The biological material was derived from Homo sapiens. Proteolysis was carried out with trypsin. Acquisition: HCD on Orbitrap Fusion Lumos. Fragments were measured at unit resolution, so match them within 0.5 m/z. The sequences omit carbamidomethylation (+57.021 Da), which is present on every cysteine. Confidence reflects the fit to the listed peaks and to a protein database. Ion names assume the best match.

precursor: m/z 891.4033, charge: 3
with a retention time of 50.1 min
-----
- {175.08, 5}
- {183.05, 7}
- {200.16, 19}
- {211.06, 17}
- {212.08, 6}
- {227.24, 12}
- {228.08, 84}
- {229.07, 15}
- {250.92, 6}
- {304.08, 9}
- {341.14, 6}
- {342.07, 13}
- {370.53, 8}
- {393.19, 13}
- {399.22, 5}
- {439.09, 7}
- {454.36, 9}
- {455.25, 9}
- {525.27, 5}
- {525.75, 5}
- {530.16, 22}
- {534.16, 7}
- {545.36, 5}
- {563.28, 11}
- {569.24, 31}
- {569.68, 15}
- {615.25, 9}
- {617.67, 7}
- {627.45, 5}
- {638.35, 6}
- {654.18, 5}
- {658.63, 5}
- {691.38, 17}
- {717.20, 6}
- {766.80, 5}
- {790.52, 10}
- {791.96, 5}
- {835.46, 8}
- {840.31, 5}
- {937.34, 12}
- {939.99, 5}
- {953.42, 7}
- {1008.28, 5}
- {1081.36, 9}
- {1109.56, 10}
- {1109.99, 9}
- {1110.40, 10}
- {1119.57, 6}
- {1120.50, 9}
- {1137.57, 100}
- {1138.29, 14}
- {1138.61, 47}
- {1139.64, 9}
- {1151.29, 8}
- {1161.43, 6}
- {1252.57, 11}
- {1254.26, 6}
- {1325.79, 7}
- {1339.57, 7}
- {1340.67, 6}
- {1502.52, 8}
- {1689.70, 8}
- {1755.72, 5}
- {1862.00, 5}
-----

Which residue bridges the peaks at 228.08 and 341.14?
Between the peaks lies a gap of 113.06, matching leucine or isoleucine (L/I), for which the residue mass is 113.08.

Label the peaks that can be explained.
175.08 -> y1 +R | 304.08 -> y2 +E | 563.28 -> y4 +QM | 691.38 -> y5 +K | 790.52 -> y6 +V | 953.42 -> y7 +Y | 1137.57 -> y9 +PS | 569.24 -> y9++ | 1252.57 -> y10 +D | 1339.57 -> y11 +S | 1109.56 -> y19++ | 228.08 -> b2 +LN | 341.14 -> b3 +I | 545.36 -> y4-H2O | 1120.50 -> y9-NH3 | 211.06 -> b2-NH3 | 835.46 -> b8-H2O | 200.16 -> a2 | 1340.67 -> y11 isotope

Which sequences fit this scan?
LNINPEDGMADYSDPSYVKQMER - very high